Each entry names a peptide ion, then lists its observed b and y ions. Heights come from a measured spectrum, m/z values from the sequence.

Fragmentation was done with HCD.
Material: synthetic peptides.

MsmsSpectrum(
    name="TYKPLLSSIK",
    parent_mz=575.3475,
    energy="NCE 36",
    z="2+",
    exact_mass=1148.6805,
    peakList={147.113: (1000, "y1"), 260.197: (300, "y2"), 265.118: (500, "b2"), 347.229: (600, "y3"), 379.245: (500, "y7(2+)"), 434.261: (1400, "y4"), 443.292: (900, "y8(2+)"), 547.345: (1100, "y5"), 603.350: (100, "b5"), 660.429: (700, "y6"), 757.482: (10000, "y7"), 885.577: (1801, "y8"), 890.498: (200, "b8")}
)

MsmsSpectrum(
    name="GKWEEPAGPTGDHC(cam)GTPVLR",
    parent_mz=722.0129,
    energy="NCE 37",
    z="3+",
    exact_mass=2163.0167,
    peakList={175.119: (6001, "y1"), 186.124: (7100, "b2"), 288.203: (1300, "y2"), 372.203: (3899, "b3"), 387.271: (500, "y3"), 470.245: (3201, "y8(2+)"), 484.324: (6802, "y4"), 501.246: (1200, "b4"), 527.759: (400, "y9(2+)"), 556.269: (1300, "y10(2+)"), 585.372: (1200, "y5"), 606.793: (900, "y11(2+)"), 630.288: (1200, "b5"), 642.393: (6401, "y6"), 655.320: (4800, "y12(2+)"), 683.830: (8701, "y13(2+)"), 719.349: (4500, "y14(2+)"), 767.875: (8198, "y15(2+)"), 802.424: (8799, "y7"), 896.918: (400, "y17(2+)"), 939.483: (10000, "y8"), 1054.510: (1500, "y9"), 1111.531: (4700, "y10"), 1212.579: (2000, "y11"), 1309.632: (2400, "y12"), 1366.653: (2600, "y13"), 1437.690: (1300, "y14"), 1534.743: (700, "y15")}
)

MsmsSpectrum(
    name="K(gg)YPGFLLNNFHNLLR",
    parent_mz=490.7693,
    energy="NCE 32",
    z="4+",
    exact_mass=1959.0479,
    peakList={136.074: (1899, "immonium Y"), 175.119: (3501, "y1"), 288.203: (1500, "y2"), 326.698: (2100, "y5(2+)"), 401.287: (1200, "y3"), 406.208: (2200, "b2"), 457.254: (1300, "y7(2+)"), 514.275: (8501, "y8(2+)"), 515.330: (4199, "y4"), 518.956: (1500, "y13(3+)"), 560.283: (2700, "b4"), 570.817: (10000, "y9(2+)"), 627.359: (4199, "y10(2+)"), 652.389: (5898, "y5"), 700.893: (1300, "y11(2+)"), 707.351: (6201, "b5"), 729.404: (2900, "y12(2+)"), 777.931: (1400, "y13(2+)"), 799.457: (2200, "y6"), 820.435: (2100, "b6"), 913.500: (2700, "y7"), 1027.543: (3701, "y8"), 1140.627: (1500, "y9")}
)